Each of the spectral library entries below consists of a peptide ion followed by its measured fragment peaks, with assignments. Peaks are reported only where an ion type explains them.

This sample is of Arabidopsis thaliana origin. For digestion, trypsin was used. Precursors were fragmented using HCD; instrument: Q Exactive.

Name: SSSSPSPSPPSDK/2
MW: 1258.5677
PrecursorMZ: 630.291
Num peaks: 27
129.102 8 y1-H2O
147.076 19 a2
147.113 8 y1
157.061 14 b2-H2O
157.097 11 SP-CO internal
175.071 36 b2
185.092 27 SP internal
244.093 27 b3-H2O
254.114 5 SSP-H2O internal
262.103 4 b3
272.123 11 SSP internal
331.124 34 b4-H2O
349.135 6 b4
364.185 20 y7++
369.177 4 SPSP internal
397.172 4 PPSD internal
456.226 37 y9++
499.744 11 y10++
534.253 6 y11-H2O++
543.277 58 y5
709.348 5 y7-H2O
727.361 59 y7
814.393 25 y8
893.444 6 y9-H2O
911.446 100 y9
998.479 15 y10
1085.512 12 y11
Match probability: 0.99

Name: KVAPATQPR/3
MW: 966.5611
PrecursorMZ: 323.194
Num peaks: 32
136.589 9 y2++
141.102 5 b3-H2O++
143.118 7 VA-CO internal
158.092 7 y1-NH3
169.097 8 AP internal
171.113 5 VA internal
175.119 59 y1
212.103 17 TQ-H2O internal
230.114 6 TQ internal
252.135 6 PAT-H2O internal
254.160 6 y2-H2O
255.144 12 y2-NH3
270.145 5 PAT internal
272.171 100 y2
275.671 28 b6-H2O++
282.179 10 b3-NH3
299.208 37 b3
317.190 5 parent-H2O+++
326.182 35 y6-H2O++
361.700 6 y7-H2O++
379.232 4 b4-NH3
382.218 6 y3-H2O
383.203 15 y3-NH3
396.261 17 b4
400.230 26 y3
439.301 5 a5
467.298 21 b5
501.277 30 y4
550.335 8 b6-H2O
554.301 12 y5-H2O
568.345 4 b6
651.357 15 y6-H2O
Match probability: 0.99